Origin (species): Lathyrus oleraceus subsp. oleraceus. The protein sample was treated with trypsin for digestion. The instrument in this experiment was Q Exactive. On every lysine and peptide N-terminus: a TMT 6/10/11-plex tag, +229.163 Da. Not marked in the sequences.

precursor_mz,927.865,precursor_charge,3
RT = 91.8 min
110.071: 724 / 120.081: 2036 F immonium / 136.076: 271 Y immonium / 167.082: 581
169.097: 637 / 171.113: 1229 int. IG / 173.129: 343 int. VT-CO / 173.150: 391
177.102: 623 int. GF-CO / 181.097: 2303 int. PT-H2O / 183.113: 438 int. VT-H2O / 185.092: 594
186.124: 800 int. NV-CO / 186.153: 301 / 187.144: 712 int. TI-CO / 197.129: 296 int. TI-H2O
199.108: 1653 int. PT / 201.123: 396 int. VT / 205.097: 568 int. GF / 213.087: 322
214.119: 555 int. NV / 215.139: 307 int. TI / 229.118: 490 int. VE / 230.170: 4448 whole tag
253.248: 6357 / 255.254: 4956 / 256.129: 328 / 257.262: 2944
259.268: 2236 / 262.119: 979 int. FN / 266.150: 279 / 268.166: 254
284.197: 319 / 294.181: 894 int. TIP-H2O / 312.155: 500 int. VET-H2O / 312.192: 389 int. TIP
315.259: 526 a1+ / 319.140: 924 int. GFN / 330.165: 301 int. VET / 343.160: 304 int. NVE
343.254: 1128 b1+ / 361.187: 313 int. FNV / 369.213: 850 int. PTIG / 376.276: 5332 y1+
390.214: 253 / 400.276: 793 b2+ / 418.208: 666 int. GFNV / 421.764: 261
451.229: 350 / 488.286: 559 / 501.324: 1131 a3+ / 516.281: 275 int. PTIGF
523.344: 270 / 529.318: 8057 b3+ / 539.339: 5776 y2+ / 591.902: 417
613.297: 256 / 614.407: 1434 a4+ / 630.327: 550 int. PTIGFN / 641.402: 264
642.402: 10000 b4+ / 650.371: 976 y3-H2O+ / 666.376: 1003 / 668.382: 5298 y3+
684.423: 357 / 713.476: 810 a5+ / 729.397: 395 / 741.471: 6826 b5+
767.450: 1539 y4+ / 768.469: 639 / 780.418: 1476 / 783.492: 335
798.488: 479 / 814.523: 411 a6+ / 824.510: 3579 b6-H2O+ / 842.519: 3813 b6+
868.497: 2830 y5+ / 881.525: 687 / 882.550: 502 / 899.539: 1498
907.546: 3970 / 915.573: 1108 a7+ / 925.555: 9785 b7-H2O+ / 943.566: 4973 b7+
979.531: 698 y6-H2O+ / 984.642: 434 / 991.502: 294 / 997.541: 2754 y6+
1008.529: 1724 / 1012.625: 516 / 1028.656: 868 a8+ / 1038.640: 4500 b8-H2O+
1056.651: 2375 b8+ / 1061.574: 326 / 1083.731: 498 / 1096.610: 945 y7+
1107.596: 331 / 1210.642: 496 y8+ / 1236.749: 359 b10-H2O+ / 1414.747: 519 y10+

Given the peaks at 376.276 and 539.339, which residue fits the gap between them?
The gap equals 163.063 and corresponds to tyrosine (Y), which has a residue mass of 163.063.

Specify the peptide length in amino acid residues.
Number of residues: 21.

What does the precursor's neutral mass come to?
It is 2780.573 Da, since (m/z − 1.00728) × 3 gives that value.

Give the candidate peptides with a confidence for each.
LGEIVTTIPTIGFNVETVEYK (99%)

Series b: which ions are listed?
b1, b2, b3, b4, b5, b6, b7 and b8.

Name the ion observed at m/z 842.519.
The ion b6+ gives the peak at m/z 842.519; it corresponds to the first 6 residues (LGEIVT), charge 1+.

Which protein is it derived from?
ADP-ribosylation factor (KIW84_023162, A0A9D5BBI8, Pisum sativum), residues 39 to 59 (not unique: other genes encoding it, 3).

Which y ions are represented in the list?
y1, y2, y3, y4, y5, y6, y7, y8 and y10.